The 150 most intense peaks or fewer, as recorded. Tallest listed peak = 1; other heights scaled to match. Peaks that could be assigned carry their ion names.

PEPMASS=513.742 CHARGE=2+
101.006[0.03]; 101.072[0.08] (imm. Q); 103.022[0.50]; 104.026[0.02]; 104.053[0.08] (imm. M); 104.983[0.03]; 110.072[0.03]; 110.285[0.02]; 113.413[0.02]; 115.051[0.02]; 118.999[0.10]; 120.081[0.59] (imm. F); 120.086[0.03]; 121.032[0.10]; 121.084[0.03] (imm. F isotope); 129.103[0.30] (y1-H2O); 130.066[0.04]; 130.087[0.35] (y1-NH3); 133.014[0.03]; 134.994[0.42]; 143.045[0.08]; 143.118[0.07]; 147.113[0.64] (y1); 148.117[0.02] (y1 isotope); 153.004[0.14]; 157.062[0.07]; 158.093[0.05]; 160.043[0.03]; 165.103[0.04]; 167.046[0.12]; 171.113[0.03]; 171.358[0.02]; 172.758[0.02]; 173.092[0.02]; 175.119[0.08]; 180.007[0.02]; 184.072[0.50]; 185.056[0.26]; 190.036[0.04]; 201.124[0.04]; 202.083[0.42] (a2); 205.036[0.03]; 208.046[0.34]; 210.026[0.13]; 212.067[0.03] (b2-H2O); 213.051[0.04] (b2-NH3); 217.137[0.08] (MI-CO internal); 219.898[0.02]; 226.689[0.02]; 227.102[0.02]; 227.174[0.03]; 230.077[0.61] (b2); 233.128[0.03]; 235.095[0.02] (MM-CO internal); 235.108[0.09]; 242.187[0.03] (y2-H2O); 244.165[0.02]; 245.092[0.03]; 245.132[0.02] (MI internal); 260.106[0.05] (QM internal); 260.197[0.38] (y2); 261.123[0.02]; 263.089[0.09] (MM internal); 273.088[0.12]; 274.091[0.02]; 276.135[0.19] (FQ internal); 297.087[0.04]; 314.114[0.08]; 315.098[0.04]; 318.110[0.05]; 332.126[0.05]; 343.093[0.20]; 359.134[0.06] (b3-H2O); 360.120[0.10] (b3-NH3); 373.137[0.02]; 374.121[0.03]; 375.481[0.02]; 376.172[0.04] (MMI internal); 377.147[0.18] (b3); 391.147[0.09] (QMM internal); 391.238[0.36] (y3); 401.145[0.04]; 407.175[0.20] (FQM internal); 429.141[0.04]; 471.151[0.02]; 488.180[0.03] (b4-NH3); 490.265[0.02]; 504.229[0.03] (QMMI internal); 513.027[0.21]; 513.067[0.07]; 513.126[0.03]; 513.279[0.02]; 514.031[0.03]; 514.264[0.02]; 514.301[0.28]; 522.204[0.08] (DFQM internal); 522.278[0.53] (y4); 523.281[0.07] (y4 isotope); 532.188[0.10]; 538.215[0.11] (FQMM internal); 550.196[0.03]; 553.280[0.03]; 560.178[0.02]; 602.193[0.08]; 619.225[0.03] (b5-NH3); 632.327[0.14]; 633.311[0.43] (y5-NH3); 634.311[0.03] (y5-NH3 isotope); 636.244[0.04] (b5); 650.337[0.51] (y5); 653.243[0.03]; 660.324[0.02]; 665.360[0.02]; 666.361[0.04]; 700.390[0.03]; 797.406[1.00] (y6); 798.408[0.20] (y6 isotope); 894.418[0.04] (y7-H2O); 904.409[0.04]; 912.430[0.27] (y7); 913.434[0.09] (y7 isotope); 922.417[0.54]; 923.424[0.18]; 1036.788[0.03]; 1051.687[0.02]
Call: NDFQMMIK
Match confidence: 99%
Calculated mass: 1025.4674 Da
Intensity explained: 57%
From protein: Transcription regulator protein BACH2 (BACH2, Q9BYV9)
Observed mass: 1025.469 Da

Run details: Sample species: Homo sapiens. Experimental condition: strain: U2OS; material: cells; method: Q Exactive HF. Cleavage enzyme: trypsin. For these spectra the fragmentation method was HCD.